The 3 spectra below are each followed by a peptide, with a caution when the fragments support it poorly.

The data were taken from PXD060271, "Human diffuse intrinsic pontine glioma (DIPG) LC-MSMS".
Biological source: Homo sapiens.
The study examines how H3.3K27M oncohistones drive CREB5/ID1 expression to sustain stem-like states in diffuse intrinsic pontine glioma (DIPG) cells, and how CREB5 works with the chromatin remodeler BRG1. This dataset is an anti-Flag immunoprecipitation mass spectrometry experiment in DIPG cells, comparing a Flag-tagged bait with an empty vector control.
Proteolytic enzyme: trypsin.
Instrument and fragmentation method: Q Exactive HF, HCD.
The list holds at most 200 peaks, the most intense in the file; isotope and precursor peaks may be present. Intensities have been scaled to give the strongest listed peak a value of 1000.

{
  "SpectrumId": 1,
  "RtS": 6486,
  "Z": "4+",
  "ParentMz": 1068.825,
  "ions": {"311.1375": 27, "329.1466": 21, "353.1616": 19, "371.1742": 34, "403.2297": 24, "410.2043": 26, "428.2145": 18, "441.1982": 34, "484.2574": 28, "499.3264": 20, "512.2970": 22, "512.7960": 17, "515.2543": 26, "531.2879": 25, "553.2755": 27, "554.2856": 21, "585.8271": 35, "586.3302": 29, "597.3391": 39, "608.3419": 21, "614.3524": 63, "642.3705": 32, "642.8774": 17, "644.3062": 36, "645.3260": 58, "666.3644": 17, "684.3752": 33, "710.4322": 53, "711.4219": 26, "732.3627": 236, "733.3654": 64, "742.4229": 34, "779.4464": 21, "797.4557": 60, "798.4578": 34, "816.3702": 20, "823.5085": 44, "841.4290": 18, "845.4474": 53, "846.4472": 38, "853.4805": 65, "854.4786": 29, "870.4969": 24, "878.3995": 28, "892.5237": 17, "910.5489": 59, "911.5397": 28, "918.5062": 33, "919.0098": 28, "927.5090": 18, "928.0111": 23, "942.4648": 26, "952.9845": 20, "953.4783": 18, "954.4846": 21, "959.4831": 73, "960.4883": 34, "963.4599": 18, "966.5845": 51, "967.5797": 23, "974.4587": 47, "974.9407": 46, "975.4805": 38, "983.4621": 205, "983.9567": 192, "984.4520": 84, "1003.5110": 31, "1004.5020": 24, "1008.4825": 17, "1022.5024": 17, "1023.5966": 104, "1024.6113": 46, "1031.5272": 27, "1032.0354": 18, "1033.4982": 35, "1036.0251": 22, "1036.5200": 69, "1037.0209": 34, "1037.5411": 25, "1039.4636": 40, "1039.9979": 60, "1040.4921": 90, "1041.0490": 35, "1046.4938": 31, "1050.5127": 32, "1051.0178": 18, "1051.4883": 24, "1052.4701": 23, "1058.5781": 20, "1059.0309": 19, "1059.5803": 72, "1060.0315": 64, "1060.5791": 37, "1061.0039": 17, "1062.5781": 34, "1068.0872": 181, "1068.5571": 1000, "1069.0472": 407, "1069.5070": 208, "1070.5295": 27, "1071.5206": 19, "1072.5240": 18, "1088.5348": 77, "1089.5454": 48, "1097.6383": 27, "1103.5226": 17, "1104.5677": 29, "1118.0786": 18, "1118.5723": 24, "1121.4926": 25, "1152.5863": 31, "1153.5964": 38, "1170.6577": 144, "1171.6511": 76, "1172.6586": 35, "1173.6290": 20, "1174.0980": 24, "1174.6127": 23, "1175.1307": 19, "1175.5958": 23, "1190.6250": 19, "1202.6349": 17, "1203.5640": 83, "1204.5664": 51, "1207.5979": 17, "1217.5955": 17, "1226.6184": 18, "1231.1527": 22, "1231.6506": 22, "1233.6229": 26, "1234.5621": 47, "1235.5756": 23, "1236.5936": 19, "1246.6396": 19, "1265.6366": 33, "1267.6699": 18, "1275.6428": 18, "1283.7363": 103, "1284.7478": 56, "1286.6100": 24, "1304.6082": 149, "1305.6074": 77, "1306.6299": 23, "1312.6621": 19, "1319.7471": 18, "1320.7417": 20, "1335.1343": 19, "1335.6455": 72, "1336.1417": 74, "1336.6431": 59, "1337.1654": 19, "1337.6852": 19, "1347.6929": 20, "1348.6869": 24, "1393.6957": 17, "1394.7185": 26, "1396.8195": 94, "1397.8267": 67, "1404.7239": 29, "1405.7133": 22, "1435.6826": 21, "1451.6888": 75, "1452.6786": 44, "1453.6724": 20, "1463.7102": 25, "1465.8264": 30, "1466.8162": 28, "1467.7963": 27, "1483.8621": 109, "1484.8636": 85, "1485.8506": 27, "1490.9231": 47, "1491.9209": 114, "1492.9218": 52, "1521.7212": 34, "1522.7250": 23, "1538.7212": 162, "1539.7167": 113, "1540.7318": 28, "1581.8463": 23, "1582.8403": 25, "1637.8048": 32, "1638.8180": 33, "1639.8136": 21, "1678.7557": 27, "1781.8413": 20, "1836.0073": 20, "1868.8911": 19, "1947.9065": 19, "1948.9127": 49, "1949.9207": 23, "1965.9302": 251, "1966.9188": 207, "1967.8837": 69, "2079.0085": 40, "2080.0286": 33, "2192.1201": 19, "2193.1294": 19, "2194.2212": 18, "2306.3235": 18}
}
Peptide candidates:
- KVSLADPAALGFIISPWSLLLLPSGSVSFTDENISNQDLR picked at isotope +1 - secure
Protein match: Tyrosine-protein phosphatase non-receptor type 13 (PTPN13, Q12923); Observed mass: 4271.271 Da (M+1 peak)
Ions assigned: y3 at 403.2297, y4 at 531.2879, y5 at 645.3260, y6 at 732.3627, y7 at 845.4474, y8 at 959.4831, y9 at 1088.5348, y10 at 1203.5640, y11 at 1304.6082, y12 at 1451.6888, y13 at 1538.7212, y14 at 1637.8048, y16 at 1781.8413, y17 at 1868.8911, y18 at 1965.9302, y18++ at 983.4621, y19 at 2079.0085, y19++ at 1039.9979, y20 at 2192.1201, y25++ at 1394.7185, b5 at 499.3264, b6 at 614.3524, b9 at 853.4805, b11 at 1023.5966, b11++ at 512.2970, b12 at 1170.6577, b12++ at 585.8271, b13 at 1283.7363, b13++ at 642.3705, b14 at 1396.8195, b15 at 1483.8621, b15++ at 742.4229, b18++ at 927.5090, b22 at 2306.3235, y8-NH3 at 942.4648, y9-H2O at 1070.5295, y11-H2O at 1286.6100, y11-NH3++ at 644.3062, y18-H2O at 1947.9065, y18-NH3 at 1948.9127, y18-H2O++ at 974.4587, y18-NH3++ at 974.9407, y24-H2O++ at 1337.1654, y24-NH3++ at 1337.6852, b15-H2O at 1465.8264, b18-H2O at 1836.0073, b18-H2O++ at 918.5062, internal PSGS at 329.1466, internal SPW-H2O at 353.1616, internal SPW at 371.1742, internal PSGSV at 428.2145, internal ISPW at 484.2574, internal PWSLL at 597.3391, b11++ iso1 at 512.7960, b12++ iso1 at 586.3302, b13++ iso1 at 642.8774, y6 iso1 at 733.3654, y7 iso1 at 846.4472, b9 iso1 at 854.4786, b18-H2O++ iso1 at 919.0098, b18++ iso1 at 928.0111, y8 iso1 at 960.4883, y18++ iso1 at 983.9567, y18++ iso2 at 984.4520, y19++ iso1 at 1040.4921, y9 iso1 at 1089.5454, b12 iso1 at 1171.6511, b12 iso2 at 1172.6586, y10 iso1 at 1204.5664, b13 iso1 at 1284.7478, y11 iso1 at 1305.6074, b14 iso1 at 1397.8267, b15 iso1 at 1484.8636, y13 iso1 at 1539.7167, y13 iso2 at 1540.7318, y14 iso1 at 1638.8180, y14 iso2 at 1639.8136, y18-NH3 iso1 at 1949.9207, y18 iso1 at 1966.9188, y19 iso1 at 2080.0286, y20 iso1 at 2193.1294

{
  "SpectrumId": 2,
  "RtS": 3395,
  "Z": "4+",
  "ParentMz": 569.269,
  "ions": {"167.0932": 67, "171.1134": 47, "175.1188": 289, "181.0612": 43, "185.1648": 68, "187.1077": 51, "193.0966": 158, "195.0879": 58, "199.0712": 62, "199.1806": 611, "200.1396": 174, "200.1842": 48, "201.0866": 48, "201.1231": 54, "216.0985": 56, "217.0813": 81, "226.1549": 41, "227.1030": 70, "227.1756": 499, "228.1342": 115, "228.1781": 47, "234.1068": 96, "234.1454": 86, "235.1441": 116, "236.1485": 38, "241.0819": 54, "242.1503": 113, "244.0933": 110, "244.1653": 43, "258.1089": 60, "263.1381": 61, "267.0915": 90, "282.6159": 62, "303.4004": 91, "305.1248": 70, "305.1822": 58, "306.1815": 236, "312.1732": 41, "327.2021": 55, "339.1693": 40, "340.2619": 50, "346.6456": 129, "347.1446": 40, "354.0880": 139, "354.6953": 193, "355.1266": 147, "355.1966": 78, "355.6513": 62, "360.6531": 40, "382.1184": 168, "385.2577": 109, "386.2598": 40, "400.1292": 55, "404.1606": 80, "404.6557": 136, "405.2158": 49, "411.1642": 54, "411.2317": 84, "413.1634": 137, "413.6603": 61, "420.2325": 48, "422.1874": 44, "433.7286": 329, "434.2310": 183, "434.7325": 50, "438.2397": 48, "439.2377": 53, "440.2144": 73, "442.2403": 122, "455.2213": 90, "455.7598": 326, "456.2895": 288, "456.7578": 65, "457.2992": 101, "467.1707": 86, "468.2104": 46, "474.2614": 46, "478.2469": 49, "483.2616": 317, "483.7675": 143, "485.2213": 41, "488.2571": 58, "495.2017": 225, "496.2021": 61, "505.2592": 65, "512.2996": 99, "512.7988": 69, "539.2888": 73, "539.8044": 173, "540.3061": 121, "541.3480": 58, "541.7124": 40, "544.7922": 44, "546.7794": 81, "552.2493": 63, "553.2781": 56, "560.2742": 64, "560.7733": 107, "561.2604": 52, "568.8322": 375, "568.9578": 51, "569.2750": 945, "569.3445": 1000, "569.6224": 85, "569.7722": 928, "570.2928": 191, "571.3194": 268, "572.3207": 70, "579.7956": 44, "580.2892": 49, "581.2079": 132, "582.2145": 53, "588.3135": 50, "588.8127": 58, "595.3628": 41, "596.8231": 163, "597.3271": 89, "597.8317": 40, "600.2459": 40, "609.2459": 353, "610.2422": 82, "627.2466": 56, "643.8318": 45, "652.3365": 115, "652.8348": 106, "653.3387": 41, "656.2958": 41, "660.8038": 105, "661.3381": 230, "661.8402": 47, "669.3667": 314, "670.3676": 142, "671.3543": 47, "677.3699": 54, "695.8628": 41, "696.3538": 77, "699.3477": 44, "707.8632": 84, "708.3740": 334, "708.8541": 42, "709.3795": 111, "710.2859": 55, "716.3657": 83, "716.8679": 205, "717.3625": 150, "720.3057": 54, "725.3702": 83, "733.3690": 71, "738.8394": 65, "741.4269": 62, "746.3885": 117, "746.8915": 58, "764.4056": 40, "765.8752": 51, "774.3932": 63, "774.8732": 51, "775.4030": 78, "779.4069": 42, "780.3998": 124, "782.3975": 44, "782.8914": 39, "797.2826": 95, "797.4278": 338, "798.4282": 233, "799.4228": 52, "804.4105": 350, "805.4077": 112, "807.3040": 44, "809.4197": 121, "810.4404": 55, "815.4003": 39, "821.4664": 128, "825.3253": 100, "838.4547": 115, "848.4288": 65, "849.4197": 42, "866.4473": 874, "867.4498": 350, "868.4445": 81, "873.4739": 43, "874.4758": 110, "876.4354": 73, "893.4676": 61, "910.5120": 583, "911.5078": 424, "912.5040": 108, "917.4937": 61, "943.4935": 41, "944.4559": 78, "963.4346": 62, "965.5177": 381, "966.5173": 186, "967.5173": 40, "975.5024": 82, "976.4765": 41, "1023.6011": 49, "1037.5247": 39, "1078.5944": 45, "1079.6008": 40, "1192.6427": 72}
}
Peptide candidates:
- M(+15.99)HD(-18.01)LNTDQENLVGTHDAPIR - favoured
Observed mass: 2273.047 Da
Ions assigned: y1 at 175.1188, y3 at 385.2577, y4 at 456.2895, y5 at 571.3194, y6 at 708.3740, y6++ at 354.6953, y7 at 809.4197, y7++ at 405.2158, y8 at 866.4473, y8++ at 433.7286, y9 at 965.5177, y9++ at 483.2616, y10 at 1078.5944, y10++ at 539.8044, y11 at 1192.6427, y11++ at 596.8231, y12++ at 661.3381, y13++ at 725.3702, b3 at 382.1184, b4 at 495.2017, b5 at 609.2459, b5++ at 305.1248, b6 at 710.2859, b6++ at 355.6513, b7 at 825.3253, b7++ at 413.1634, b9++ at 541.7124, y8-H2O at 848.4288, y8-NH3 at 849.4197, y9-H2O++ at 474.2614, y11-NH3++ at 588.3135, y12-H2O++ at 652.3365, y13-H2O++ at 716.3657, y13-NH3++ at 716.8679, b2-H2O at 267.0915, b6-H2O++ at 346.6456, b7-H2O at 807.3040, b7-H2O++ at 404.1606, b7-NH3++ at 404.6557, internal TD-H2O at 199.0712, internal LN-CO at 200.1396, internal NT at 216.0985, internal TD at 217.0813, internal LN at 228.1342, internal DQ at 244.0933, internal QE at 258.1089, internal NLV at 327.2021, internal GTHD at 411.1642, b6-H2O++ iso1 at 347.1446, y6++ iso1 at 355.1966, y3 iso1 at 386.2598, y8++ iso1 at 434.2310, y8++ iso2 at 434.7325, y9++ iso1 at 483.7675, b4 iso1 at 496.2021, y10++ iso1 at 540.3061, y5 iso1 at 572.3207, y11-NH3++ iso1 at 588.8127, y11++ iso1 at 597.3271, y11++ iso2 at 597.8317, y12-H2O++ iso1 at 652.8348, y12-H2O++ iso2 at 653.3387, y12++ iso1 at 661.8402, y6 iso1 at 709.3795, y8 iso1 at 867.4498, y9 iso1 at 966.5173, y9 iso2 at 967.5173, y10 iso1 at 1079.6008

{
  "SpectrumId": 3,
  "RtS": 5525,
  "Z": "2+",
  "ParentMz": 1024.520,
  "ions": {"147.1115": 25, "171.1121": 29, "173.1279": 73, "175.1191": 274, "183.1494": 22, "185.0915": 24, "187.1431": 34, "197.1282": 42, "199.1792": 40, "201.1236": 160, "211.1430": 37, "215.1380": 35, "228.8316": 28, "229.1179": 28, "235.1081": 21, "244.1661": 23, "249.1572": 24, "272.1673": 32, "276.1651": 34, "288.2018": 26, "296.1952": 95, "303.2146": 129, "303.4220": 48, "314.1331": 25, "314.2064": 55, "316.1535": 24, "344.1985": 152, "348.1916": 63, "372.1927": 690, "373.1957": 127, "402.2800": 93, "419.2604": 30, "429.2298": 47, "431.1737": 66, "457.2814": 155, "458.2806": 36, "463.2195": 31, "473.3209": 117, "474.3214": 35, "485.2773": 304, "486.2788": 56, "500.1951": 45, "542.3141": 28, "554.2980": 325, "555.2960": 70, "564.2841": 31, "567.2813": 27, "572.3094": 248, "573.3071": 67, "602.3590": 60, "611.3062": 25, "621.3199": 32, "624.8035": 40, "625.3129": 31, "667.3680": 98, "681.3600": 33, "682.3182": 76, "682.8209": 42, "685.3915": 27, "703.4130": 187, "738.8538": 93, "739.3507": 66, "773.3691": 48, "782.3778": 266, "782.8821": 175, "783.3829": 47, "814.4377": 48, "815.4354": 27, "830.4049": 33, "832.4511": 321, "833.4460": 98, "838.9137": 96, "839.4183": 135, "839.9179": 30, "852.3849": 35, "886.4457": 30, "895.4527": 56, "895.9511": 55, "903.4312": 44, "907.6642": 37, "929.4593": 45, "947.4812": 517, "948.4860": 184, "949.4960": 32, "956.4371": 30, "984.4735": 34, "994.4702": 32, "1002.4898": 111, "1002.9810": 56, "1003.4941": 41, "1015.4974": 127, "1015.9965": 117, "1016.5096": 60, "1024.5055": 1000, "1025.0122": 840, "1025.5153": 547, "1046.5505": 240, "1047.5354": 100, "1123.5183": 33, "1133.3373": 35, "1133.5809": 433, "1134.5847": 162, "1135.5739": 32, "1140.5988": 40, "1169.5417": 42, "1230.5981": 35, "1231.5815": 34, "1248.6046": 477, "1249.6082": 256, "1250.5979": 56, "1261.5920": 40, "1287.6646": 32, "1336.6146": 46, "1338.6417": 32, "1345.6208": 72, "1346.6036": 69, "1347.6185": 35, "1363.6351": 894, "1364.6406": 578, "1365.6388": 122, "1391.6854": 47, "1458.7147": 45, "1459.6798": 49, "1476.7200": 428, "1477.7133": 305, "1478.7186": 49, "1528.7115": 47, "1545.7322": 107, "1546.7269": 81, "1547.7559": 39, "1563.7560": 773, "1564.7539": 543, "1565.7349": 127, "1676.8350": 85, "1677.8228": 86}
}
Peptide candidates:
- (-18.01)-EFLLSLDDSVDETEAVKR - favoured
Observed mass: 2047.025 Da
Ions assigned: y1 at 175.1191, y2 at 303.2146, y3 at 402.2800, y4 at 473.3209, y5 at 602.3590, y6 at 703.4130, y7 at 832.4511, y8 at 947.4812, y9 at 1046.5505, y10 at 1133.5809, y11 at 1248.6046, y11++ at 624.8035, y12 at 1363.6351, y12++ at 682.3182, y13 at 1476.7200, y13++ at 738.8538, y14 at 1563.7560, y14++ at 782.3778, y15 at 1676.8350, y15++ at 838.9137, y16++ at 895.4527, b3 at 372.1927, b4 at 485.2773, b5 at 572.3094, b6 at 685.3915, b9 at 1002.4898, b12 at 1345.6208, y7-H2O at 814.4377, y8-H2O at 929.4593, y11-H2O at 1230.5981, y11-NH3 at 1231.5815, y12-NH3 at 1346.6036, y13-H2O at 1458.7147, y13-NH3 at 1459.6798, y14-H2O at 1545.7322, y14-H2O++ at 773.3691, y15-NH3++ at 830.4049, b5-H2O at 554.2980, b9-H2O at 984.4735, a3 at 344.1985, a4 at 457.2814, prec-H2O++ at 1015.4974, internal AV at 171.1121, internal LS-CO at 173.1279, internal LS at 201.1236, internal LD at 229.1179, internal LLS-H2O at 296.1952, internal LLS at 314.2064, internal SLD at 316.1535, b3 iso1 at 373.1957, a4 iso1 at 458.2806, y4 iso1 at 474.3214, b4 iso1 at 486.2788, b5-H2O iso1 at 555.2960, y12++ iso1 at 682.8209, y13++ iso1 at 739.3507, y14++ iso1 at 782.8821, y14++ iso2 at 783.3829, y7-H2O iso1 at 815.4354, y15++ iso1 at 839.4183, y15++ iso2 at 839.9179, y16++ iso1 at 895.9511, y8 iso1 at 948.4860, y8 iso2 at 949.4960, b9 iso1 at 1003.4941, prec-H2O++ iso1 at 1015.9965, y10 iso1 at 1134.5847, y11 iso1 at 1249.6082, y12-NH3 iso1 at 1347.6185, y12 iso1 at 1364.6406, y12 iso2 at 1365.6388, y13 iso1 at 1477.7133, y13 iso2 at 1478.7186, y14-H2O iso1 at 1546.7269, y14 iso1 at 1564.7539